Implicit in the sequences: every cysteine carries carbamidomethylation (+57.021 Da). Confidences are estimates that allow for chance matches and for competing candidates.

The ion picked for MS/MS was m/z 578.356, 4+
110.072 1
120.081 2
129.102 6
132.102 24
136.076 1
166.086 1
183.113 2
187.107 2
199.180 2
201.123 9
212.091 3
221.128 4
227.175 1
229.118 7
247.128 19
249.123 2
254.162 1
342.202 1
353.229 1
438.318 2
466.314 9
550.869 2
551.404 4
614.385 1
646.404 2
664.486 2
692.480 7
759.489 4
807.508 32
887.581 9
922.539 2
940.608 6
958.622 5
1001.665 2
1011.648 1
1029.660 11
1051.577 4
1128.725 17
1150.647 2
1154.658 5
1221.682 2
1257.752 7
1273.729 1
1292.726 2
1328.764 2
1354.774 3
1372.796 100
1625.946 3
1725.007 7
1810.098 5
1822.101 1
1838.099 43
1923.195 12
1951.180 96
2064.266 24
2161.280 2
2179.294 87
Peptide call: TFLRKIKAAVEDPRVLLLDL, probability 99%
Modifications: none; Cleavages seen: 14 of 19; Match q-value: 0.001; Source protein: Dihydrolipoyllysine-residue succinyltransferase component of 2-oxoglutarate dehydrogenase complex, mitochondrial (DLST, P36957); Taxon: Homo sapiens; Measured neutral mass: 2309.395 Da
Ion assignments: 120.081 -> F immonium | 132.102 -> y1 | 199.180 -> internal-LL-CO | 221.128 -> a2 | 227.175 -> internal-LL | 229.118 -> y2-H2O | 247.128 -> y2 | 249.123 -> b2 | 254.162 -> internal-PR | 342.202 -> y3-H2O | 353.229 -> internal-PRV | 466.314 -> internal-PRVL | 646.404 -> b5 | 692.480 -> internal-PRVLLL | 759.489 -> b6 | 887.581 -> b7 | 940.608 -> b8-H2O | 958.622 -> b8 | 1001.665 -> a9 | 1011.648 -> b9-H2O | 1029.660 -> b9 | 1128.725 -> b10 | 1354.774 -> b12-H2O | 1372.796 -> b12 | 1625.946 -> b14 | 1725.007 -> b15 | 1810.098 -> a16 | 1838.099 -> b16 | 1923.195 -> a17 | 1951.180 -> b17 | 2064.266 -> b18 | 2161.280 -> b19-H2O | 2179.294 -> b19

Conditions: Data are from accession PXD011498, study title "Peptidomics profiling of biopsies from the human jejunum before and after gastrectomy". Sample from Homo sapiens. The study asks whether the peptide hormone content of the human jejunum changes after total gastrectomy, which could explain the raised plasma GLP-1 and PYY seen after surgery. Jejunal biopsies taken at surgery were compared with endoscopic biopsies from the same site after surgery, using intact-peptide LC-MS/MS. Take into account that no protease digestion was applied to these peptides. MS used: Q Exactive.